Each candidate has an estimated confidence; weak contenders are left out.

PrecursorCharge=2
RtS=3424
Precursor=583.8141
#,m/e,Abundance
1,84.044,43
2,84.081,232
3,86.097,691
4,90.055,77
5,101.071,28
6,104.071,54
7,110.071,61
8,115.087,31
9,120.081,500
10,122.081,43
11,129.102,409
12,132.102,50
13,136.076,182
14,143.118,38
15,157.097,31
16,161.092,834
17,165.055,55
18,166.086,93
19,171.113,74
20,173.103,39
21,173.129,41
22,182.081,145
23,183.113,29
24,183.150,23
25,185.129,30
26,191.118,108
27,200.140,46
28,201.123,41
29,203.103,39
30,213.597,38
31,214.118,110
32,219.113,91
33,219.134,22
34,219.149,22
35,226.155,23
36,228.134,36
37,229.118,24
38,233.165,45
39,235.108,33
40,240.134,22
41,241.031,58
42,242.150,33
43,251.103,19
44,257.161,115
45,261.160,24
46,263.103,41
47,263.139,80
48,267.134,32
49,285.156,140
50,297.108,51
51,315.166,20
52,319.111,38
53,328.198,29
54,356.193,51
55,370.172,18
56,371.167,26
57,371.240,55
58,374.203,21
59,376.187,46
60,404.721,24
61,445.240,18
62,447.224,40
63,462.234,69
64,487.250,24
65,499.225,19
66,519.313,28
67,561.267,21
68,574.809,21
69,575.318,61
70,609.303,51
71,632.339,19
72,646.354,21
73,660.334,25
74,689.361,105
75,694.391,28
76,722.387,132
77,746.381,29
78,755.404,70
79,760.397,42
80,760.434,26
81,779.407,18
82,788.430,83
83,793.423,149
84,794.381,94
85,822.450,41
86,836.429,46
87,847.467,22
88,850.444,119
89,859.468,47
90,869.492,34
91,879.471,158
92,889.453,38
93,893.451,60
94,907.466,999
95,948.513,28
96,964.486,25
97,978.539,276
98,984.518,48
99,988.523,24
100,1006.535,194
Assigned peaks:
90.06 → y1 +A
161.09 → y2 +A
374.20 → y5 +GGV
445.24 → y6 +A
948.51 → y10
219.11 → b2 +FA
462.23 → b4 +KD
609.30 → b5 +F
722.39 → b6 +L
793.42 → b7 +A
850.44 → b8 +G
907.47 → b9 +G
1006.54 → b10 +V
242.15 → y3-H2O
889.45 → b9-H2O
988.52 → b10-H2O
191.12 → a2
694.39 → a6
822.45 → a8
879.47 → a9
978.54 → a10
574.81 → precursor-H2O²⁺
129.10 → internal-GV-CO
143.12 → internal-VA-CO
157.10 → internal-GV
171.11 → internal-VA
185.13 → internal-LA
200.14 → internal-AK
214.12 → internal-GGV
228.13 → internal-GVA
233.17 → internal-FL-CO
235.11 → internal-DF-CO
261.16 → internal-FL
263.10 → internal-DF
285.16 → internal-AGGV
315.17 → internal-AKD
376.19 → internal-DFL
447.22 → internal-DFLA
84.08 → K-NH3 immonium
86.10 → L/I immonium
120.08 → F immonium
Matches:
- FAKDFLAGGVAA (0.99)
Mods: none
Formula: C55H83N13O15
Mass error: +0.4 ppm
Intensity explained: 69%
Bonds covered: 9 of 11
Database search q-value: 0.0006
Neutral mass: 1165.614 Da
Stretches of unproven order: F1-A2, K3-D4

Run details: Species in the dataset: Homo sapiens and Human immunodeficiency virus 1. No protease step here; the peptides were measured undigested. The spectra were recorded on Q Exactive HF.